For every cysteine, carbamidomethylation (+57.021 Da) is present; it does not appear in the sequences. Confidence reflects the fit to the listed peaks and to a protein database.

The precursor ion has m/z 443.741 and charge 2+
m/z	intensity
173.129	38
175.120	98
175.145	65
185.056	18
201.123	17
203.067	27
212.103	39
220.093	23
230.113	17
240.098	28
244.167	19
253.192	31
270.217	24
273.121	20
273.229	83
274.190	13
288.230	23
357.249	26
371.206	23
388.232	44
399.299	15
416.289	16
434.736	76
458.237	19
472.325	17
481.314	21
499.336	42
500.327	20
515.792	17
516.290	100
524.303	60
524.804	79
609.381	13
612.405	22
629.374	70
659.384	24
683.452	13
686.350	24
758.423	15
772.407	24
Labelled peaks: y(1) at 175.12, a(2) at 230.11, b(2)-18 at 240.10, y(2) at 274.19, y(3)-17 at 371.21, y(3) at 388.23, p-18^2+ at 434.74, y(4) at 516.29, y(5) at 629.37, y(6) at 758.42
Putative peptide: QEIQNVR
Confidence in the match: 99%
Molecular formula: C36H63N13O13
Calculated mass: 885.4668 Da
Matched intensity: 35%
Backbone bonds with an ion: 6 of 6
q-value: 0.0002
Protein match: Pyruvate dehydrogenase E1 component subunit alpha (PDHA2, A0A8U0SWV0)

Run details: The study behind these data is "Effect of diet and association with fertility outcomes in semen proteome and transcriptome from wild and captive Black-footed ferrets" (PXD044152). Organism(s): Mustela nigripes. Experimental condition: material: semen (pooled by diet group); method: C18 nanoLC 60 min, Orbitrap Exploris 480, data-dependent acquisition. For digestion, trypsin was used.